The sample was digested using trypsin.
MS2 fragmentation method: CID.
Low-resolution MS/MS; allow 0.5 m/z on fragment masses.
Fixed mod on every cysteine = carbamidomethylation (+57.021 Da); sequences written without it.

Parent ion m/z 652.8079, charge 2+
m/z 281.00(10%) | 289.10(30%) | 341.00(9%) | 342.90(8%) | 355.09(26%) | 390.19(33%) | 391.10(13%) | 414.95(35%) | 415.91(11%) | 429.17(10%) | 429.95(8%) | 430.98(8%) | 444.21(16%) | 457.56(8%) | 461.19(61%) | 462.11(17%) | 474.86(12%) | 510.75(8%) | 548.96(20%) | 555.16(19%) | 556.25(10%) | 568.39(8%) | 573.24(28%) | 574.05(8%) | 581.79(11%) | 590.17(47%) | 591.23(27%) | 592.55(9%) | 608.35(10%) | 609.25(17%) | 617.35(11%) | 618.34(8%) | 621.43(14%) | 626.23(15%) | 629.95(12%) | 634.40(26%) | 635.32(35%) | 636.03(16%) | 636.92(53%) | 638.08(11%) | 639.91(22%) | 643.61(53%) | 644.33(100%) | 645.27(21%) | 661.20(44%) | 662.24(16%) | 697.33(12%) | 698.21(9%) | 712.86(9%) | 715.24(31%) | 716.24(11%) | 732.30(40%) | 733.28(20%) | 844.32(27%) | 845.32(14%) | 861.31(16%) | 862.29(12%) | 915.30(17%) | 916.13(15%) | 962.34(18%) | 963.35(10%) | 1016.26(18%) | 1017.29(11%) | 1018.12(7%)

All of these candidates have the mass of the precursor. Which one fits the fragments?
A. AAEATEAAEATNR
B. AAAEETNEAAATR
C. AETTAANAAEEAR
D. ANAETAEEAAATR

Option: A; peptide: AAEATEAAEATNR. Match counts for b and y ions: 19 for A, 7 for B, 2 for C and 2 for D.

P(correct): 99%
Peak assignments: 289.10 y2; 390.19 y3; 444.21 b5; 461.19 y4; 462.11 y4 13C; 555.16 b6-H2O; 573.24 b6; 574.05 b6 13C; 581.79 y11++; 590.17 y5; 617.35 y12++; 626.23 b7-H2O; 643.61 precursor-H2O++; 661.20 y6; 662.24 y6 13C; 697.33 b8-H2O; 715.24 b8; 716.24 b8 13C; 732.30 y7; 733.28 y7 13C; 844.32 b9; 845.32 b9 13C; 861.31 y8; 915.30 b10; 962.34 y9; 963.35 y9 13C